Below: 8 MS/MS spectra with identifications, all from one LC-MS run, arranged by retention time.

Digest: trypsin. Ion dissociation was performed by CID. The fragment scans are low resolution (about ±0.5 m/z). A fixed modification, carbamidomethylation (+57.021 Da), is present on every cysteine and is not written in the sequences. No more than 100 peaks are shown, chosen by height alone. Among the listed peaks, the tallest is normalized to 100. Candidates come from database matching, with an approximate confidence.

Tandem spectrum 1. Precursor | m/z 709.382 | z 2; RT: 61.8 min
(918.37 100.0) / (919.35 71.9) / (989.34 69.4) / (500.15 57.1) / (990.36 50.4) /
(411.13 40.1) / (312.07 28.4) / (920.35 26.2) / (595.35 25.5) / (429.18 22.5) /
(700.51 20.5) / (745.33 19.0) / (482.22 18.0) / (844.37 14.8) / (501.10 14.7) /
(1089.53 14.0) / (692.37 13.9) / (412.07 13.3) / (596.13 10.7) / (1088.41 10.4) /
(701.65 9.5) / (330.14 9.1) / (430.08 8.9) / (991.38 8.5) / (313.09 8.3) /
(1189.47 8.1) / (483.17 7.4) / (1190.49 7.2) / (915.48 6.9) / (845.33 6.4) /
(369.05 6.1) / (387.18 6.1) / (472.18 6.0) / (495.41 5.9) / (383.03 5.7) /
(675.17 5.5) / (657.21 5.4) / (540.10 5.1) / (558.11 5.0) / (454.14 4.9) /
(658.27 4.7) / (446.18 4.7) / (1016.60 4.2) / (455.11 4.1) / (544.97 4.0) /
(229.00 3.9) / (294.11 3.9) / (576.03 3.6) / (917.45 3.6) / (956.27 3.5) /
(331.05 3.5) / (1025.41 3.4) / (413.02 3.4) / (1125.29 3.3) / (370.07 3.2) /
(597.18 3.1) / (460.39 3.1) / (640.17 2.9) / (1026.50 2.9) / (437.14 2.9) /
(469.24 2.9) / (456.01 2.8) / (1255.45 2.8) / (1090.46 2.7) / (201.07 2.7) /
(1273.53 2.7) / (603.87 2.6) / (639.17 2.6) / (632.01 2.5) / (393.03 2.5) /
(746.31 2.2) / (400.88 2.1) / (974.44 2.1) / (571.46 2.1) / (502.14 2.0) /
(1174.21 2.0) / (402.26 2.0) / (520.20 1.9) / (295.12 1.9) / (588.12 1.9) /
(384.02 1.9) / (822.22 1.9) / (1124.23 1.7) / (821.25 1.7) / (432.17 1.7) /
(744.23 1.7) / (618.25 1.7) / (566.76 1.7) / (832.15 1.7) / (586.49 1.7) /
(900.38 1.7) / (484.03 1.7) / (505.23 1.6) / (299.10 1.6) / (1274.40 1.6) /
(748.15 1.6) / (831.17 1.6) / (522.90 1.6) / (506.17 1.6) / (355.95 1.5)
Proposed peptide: DITVAPGEEIVFK
Est. probability: 99%
Cleavages seen: 6 of 12
Fragment matches: 201.07 (a2); 229.00 (b2); 294.11 (y2); 312.07 (b3-H2O); 330.14 (b3); 393.03 (y3); 411.13 (b4-H2O or y7²⁺); 429.18 (b4); 430.08 (b4 iso1); 472.18 (a5); 482.22 (b5-H2O); 483.17 (b5-H2O iso1); 500.15 (b5); 501.10 (b5 iso1); 595.35 (y11²⁺); 700.51 (precursor-H2O²⁺); 918.37 (y8); 919.35 (y8 iso1); 989.34 (y9); 990.36 (y9 iso1); 1025.41 (b10); 1088.41 (y10); 1189.47 (y11); 1190.49 (y11 iso1)

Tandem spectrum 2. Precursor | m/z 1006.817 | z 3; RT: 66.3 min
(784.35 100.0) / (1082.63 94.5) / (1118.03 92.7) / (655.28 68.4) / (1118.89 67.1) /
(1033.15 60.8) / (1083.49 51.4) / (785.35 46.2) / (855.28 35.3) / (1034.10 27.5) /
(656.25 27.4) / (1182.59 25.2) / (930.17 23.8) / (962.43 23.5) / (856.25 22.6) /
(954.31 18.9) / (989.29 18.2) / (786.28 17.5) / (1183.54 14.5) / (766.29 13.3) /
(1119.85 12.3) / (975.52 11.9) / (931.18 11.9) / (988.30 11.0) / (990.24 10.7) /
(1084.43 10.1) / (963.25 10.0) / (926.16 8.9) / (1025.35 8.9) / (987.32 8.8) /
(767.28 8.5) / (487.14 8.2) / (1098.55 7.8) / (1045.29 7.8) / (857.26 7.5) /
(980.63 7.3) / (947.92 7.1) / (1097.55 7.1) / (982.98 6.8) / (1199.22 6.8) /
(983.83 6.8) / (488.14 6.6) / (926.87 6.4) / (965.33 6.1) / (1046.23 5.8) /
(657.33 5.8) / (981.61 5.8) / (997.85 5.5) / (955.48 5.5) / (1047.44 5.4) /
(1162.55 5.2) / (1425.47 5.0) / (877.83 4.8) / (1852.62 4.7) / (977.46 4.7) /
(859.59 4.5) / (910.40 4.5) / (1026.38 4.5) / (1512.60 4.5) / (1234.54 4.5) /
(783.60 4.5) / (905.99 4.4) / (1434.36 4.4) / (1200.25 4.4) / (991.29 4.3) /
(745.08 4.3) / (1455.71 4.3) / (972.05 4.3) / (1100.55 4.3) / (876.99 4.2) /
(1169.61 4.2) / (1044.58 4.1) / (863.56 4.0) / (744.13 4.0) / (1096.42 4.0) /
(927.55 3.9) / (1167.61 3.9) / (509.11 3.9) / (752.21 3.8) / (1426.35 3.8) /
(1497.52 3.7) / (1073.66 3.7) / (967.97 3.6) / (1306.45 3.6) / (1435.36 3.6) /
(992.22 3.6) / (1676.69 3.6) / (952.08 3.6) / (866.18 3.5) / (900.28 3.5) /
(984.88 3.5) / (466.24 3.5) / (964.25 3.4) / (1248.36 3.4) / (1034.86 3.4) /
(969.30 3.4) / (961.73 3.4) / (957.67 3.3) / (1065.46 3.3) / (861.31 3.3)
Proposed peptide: AVVDDDEWGPDPEAGGAAVAAAVAEPAPTAAK
Est. probability: 90%
Cleavages seen: 14 of 31
Fragment matches: 487.14 (y5); 655.28 (y7); 656.25 (y7 iso1); 744.13 (b7); 766.29 (y8-H2O); 767.28 (y8-H2O iso1); 784.35 (y8); 785.35 (y8 iso1); 855.28 (y9); 856.25 (y9 iso1); 910.40 (y21²⁺); 926.16 (b19²⁺); 930.17 (b8); 931.18 (b8 iso1); 954.31 (y10); 955.48 (y10 iso1); 967.97 (y22²⁺); 969.30 (b9-H2O); 987.32 (b9); 988.30 (b21-H2O²⁺); 1025.35 (y11); 1026.38 (y11 iso1); 1033.15 (b22²⁺); 1082.63 (b23²⁺); 1096.42 (y12); 1118.03 (b24²⁺); 1167.61 (y13); 1182.59 (b25²⁺); 1199.22 (b11); 1200.25 (b11 iso1); 1425.47 (b13); 1426.35 (b13 iso1)

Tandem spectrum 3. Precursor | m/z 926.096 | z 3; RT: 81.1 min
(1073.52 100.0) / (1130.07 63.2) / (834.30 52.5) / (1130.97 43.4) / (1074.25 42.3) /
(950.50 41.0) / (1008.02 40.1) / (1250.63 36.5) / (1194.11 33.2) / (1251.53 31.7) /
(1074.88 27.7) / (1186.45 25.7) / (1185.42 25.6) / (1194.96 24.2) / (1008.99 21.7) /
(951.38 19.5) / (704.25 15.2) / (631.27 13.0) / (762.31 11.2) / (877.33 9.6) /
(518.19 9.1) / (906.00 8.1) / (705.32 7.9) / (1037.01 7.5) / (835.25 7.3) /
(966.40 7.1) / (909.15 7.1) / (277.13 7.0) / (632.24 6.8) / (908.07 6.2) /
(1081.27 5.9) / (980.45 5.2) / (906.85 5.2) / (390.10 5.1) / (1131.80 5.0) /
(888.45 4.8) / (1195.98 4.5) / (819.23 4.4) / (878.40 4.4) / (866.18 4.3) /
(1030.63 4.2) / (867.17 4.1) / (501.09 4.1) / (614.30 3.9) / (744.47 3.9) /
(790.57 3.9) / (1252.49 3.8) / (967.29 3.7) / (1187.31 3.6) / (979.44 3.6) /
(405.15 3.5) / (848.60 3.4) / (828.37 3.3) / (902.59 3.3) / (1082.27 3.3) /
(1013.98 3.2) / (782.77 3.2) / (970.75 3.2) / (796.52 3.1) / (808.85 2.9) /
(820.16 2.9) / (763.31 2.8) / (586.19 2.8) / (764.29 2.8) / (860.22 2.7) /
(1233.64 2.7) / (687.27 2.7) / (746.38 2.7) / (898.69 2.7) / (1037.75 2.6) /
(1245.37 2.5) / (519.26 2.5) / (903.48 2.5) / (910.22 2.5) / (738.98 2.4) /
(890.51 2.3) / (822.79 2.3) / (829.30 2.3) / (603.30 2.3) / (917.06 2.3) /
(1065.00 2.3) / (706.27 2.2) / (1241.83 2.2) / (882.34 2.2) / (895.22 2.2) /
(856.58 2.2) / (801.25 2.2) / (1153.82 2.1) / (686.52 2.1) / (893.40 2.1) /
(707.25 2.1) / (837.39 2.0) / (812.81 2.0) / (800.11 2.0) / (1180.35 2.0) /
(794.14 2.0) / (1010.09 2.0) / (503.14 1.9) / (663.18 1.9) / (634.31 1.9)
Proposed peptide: LYIQIMDPADEDKYDFDPLDMTK
Est. probability: 99%
Cleavages seen: 10 of 22
Fragment matches: 277.13 (b2); 390.10 (b3); 518.19 (b4); 519.26 (b4 iso1); 614.30 (b5-NH3); 631.27 (b5); 632.24 (b5 iso1); 704.25 (y6); 705.32 (y6 iso1); 762.31 (b6); 763.31 (b6 iso1); 801.25 (y7-H2O); 808.85 (y13²⁺); 819.23 (y7); 820.16 (y7 iso1); 834.30 (y21³⁺); 877.33 (b7); 878.40 (b7 iso1); 906.00 (b15²⁺); 950.50 (y16²⁺); 966.40 (y8); 967.29 (y8 iso1); 1008.02 (y17²⁺); 1073.52 (y18²⁺); 1130.07 (y19²⁺); 1185.42 (y20-NH3²⁺ or y20-H2O²⁺); 1194.11 (y20²⁺); 1250.63 (y21²⁺)

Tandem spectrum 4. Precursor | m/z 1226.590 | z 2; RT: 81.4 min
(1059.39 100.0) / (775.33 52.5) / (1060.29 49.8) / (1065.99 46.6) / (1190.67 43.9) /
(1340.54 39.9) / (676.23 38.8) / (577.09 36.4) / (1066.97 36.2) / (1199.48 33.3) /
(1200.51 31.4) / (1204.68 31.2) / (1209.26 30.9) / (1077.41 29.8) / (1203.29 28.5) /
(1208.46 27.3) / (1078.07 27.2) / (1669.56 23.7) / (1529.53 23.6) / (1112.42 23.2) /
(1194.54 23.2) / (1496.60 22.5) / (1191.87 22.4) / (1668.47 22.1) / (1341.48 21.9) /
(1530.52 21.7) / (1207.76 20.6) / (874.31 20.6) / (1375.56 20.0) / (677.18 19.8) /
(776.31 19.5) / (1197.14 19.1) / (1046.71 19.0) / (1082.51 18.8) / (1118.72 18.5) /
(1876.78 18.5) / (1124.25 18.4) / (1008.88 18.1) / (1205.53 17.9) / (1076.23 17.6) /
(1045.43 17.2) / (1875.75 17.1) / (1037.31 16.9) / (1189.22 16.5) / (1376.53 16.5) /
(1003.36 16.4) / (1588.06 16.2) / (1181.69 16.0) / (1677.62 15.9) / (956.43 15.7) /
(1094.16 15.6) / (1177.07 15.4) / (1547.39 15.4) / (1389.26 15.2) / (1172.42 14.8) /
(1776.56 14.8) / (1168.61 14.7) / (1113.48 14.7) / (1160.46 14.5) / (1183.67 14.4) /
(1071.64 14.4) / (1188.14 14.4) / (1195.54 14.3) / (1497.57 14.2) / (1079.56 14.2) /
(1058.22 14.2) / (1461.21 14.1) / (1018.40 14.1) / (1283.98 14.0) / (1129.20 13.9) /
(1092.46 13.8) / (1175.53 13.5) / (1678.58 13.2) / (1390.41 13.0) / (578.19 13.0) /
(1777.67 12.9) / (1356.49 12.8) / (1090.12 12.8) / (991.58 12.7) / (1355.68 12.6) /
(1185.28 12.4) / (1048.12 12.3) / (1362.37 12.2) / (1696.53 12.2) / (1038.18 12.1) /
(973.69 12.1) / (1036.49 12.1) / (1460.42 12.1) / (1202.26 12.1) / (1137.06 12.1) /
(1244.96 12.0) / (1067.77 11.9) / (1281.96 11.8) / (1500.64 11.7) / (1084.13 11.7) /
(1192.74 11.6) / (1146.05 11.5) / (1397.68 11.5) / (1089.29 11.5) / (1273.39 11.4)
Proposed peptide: GILEELEGDGVDTSYVVVSEEGR
Est. probability: 90%
Cleavages seen: 7 of 22
Fragment matches: 577.09 (y5); 578.19 (y5 iso1); 676.23 (y6); 677.18 (y6 iso1); 775.33 (y7); 776.31 (y7 iso1); 874.31 (y8); 956.43 (b9); 1037.31 (y9); 1038.18 (y9 iso1); 1112.42 (b11); 1113.48 (b11 iso1); 1208.46 (y11-NH3); 1340.54 (y12); 1341.48 (y12 iso1); 1496.60 (y14); 1497.57 (y14 iso1); 1677.62 (b16); 1678.58 (b16 iso1); 1875.75 (b18); 1876.78 (b18 iso1)

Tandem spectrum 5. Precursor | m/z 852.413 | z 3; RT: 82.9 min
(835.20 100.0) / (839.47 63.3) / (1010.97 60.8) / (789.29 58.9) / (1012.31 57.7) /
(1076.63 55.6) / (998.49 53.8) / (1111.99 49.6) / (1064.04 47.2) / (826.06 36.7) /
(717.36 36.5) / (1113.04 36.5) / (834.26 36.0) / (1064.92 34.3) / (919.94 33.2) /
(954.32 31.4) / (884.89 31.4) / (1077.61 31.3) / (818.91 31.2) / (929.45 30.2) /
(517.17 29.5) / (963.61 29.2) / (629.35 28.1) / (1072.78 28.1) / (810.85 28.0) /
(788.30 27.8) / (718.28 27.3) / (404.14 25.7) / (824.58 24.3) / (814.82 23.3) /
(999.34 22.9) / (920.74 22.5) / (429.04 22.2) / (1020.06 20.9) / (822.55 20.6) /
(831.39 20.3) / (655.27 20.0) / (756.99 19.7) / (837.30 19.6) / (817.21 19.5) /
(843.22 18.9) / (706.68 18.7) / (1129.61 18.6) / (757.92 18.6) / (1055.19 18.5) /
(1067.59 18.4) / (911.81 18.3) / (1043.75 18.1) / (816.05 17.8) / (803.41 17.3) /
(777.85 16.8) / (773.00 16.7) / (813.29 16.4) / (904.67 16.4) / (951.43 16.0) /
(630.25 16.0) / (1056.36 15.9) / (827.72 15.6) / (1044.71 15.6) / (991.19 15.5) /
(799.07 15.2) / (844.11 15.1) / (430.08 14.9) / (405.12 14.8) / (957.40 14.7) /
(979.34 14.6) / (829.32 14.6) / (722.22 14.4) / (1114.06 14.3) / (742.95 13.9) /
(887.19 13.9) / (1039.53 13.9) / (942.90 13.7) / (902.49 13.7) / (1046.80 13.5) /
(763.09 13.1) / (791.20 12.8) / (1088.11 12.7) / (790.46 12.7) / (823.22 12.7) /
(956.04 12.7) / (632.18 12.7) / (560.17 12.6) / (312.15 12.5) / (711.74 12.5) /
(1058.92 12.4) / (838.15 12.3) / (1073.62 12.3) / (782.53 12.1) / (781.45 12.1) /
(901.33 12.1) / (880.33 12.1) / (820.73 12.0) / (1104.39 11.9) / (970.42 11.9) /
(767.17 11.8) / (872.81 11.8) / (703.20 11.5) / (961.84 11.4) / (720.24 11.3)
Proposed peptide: DTLVMGADNYQTESEIASLLAEGK
Est. probability: 90%
Cleavages seen: 10 of 23
Fragment matches: 312.15 (b3-H2O); 404.14 (y4); 517.17 (y5); 560.17 (b5); 655.27 (b12²⁺); 717.36 (y7); 788.30 (y8); 803.41 (b8); 818.91 (b15-H2O²⁺); 884.89 (b16²⁺); 919.94 (b17²⁺); 963.61 (b18²⁺); 998.49 (y19²⁺); 1010.97 (b19-H2O²⁺); 1020.06 (b19²⁺); 1064.04 (y20²⁺); 1076.63 (b20²⁺); 1111.99 (b21²⁺)

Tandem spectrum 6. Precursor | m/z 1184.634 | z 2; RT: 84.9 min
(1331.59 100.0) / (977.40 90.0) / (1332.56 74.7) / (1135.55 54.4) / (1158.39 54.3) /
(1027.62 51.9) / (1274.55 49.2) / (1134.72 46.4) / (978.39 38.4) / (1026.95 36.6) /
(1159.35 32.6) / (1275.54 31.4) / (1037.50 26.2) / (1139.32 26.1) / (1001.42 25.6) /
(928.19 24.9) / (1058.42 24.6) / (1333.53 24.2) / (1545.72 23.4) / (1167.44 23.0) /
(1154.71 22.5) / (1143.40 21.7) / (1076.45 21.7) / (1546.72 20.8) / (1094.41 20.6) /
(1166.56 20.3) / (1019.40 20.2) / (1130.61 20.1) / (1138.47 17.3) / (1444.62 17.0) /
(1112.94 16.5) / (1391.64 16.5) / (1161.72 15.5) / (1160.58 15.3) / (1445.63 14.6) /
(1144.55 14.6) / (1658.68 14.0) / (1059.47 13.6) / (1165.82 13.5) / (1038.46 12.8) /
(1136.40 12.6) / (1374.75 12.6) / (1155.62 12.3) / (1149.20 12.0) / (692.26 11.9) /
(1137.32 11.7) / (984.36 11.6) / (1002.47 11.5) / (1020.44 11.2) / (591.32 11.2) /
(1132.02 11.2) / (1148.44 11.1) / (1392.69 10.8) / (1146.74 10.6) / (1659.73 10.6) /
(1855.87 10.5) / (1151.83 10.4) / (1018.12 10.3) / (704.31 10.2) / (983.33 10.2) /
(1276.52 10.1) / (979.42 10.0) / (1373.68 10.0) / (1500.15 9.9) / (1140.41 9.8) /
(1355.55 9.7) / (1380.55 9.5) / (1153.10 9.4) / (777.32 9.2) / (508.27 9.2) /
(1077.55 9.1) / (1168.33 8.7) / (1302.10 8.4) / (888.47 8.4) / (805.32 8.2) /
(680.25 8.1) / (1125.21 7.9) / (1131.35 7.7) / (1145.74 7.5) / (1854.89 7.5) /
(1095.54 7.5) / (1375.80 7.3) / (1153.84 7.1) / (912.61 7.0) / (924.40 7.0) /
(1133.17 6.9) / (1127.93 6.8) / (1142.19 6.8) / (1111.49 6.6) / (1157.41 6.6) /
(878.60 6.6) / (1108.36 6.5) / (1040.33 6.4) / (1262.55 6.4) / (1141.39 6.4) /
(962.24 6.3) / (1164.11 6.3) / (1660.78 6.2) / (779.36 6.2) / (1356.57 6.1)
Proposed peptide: EWPTPVLTIGPTVPSLYLDNR
Est. probability: 99%
Cleavages seen: 10 of 20
Fragment matches: 680.25 (y5); 692.26 (b6-H2O); 805.32 (b7-H2O); 924.40 (b8); 928.19 (y17²⁺); 977.40 (y8); 978.39 (y8 iso1); 1019.40 (b9-H2O); 1020.44 (b9-H2O iso1); 1026.95 (y19²⁺); 1037.50 (b9); 1038.46 (b9 iso1); 1058.42 (y9-H2O); 1076.45 (y9); 1077.55 (y9 iso1); 1094.41 (b10); 1095.54 (b10 iso1); 1274.55 (y11); 1275.54 (y11 iso1); 1331.59 (y12); 1332.56 (y12 iso1); 1373.68 (b13-H2O); 1391.64 (b13); 1392.69 (b13 iso1); 1444.62 (y13); 1445.63 (y13 iso1); 1545.72 (y14); 1546.72 (y14 iso1); 1658.68 (y15); 1659.73 (y15 iso1); 1854.89 (y17); 1855.87 (y17 iso1)

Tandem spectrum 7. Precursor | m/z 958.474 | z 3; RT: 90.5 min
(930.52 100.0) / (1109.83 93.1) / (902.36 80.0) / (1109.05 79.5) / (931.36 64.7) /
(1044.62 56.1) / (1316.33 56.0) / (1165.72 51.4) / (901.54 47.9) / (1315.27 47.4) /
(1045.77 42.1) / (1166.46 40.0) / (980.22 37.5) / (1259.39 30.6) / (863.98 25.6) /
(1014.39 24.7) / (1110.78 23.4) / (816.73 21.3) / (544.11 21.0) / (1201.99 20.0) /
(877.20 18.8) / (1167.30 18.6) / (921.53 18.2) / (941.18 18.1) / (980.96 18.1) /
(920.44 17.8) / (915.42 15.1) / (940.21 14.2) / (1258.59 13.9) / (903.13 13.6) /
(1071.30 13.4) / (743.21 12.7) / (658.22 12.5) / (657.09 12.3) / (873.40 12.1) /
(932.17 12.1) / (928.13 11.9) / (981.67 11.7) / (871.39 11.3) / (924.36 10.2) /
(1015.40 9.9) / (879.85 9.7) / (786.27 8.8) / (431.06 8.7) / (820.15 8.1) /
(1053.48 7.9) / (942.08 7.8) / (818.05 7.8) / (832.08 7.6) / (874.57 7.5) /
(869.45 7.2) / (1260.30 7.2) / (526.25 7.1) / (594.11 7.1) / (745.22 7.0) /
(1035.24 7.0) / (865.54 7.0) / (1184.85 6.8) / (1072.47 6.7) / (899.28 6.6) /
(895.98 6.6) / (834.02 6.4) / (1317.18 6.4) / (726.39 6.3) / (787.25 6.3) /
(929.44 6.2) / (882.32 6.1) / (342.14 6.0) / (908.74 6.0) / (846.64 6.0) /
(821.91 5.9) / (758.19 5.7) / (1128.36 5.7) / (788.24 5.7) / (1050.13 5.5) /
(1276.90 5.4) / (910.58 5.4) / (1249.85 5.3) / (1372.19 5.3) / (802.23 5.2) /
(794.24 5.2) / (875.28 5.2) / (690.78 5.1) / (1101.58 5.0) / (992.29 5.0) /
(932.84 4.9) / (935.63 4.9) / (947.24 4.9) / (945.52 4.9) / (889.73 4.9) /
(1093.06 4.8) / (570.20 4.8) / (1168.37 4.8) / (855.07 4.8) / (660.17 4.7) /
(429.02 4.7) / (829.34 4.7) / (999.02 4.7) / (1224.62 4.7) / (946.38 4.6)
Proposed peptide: MIIDAIEEVGGIFVVTADHGNAEDMVK
Est. probability: 90%
Cleavages seen: 12 of 26
Fragment matches: 526.25 (b5-H2O); 544.11 (b5); 743.21 (y14²⁺); 786.27 (b7); 816.73 (y15²⁺); 873.40 (y16²⁺); 877.20 (y25³⁺); 879.85 (b17²⁺); 902.36 (y17²⁺); 915.42 (b8); 921.53 (y18-H2O²⁺); 930.52 (y18²⁺); 980.22 (y19²⁺); 1014.39 (b9); 1015.40 (b9 iso1); 1044.62 (y20²⁺); 1053.48 (b10-H2O); 1071.30 (b10); 1072.47 (b10 iso1); 1109.05 (y21²⁺); 1165.72 (y22²⁺); 1258.59 (y24²⁺); 1315.27 (y25²⁺)

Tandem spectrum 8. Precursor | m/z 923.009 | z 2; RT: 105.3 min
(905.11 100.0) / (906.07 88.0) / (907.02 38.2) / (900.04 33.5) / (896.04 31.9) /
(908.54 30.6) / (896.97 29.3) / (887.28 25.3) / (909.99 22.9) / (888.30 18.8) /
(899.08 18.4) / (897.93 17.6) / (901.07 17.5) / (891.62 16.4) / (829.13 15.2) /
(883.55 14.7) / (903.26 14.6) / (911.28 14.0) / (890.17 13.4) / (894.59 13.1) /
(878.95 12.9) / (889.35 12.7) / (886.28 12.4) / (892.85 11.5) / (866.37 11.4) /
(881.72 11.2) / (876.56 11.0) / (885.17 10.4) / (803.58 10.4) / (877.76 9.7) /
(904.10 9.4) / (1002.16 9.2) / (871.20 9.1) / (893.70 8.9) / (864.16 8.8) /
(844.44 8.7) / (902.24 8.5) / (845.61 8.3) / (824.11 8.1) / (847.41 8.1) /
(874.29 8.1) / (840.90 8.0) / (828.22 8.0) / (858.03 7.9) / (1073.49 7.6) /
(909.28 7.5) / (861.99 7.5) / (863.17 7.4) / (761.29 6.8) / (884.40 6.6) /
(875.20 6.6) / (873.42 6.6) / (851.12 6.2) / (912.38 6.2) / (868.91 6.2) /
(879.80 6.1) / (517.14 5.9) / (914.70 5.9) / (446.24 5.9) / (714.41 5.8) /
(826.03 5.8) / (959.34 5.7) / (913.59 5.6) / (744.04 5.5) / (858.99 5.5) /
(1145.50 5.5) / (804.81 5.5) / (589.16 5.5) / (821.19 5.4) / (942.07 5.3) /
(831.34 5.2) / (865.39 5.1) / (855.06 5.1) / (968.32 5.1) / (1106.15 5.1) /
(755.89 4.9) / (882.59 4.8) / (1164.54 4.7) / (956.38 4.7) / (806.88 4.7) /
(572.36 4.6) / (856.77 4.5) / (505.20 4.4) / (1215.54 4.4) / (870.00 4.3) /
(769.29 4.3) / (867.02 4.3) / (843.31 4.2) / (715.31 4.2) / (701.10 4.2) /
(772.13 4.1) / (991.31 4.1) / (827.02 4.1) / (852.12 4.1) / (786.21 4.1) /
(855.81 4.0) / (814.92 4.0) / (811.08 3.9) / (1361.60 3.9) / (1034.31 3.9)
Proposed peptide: QAQFLLAAIQMIAEAAR
Est. probability: 90%
Cleavages seen: 5 of 16
Fragment matches: 446.24 (y4); 517.14 (y5); 761.29 (y7); 1073.49 (y10); 1215.54 (b11)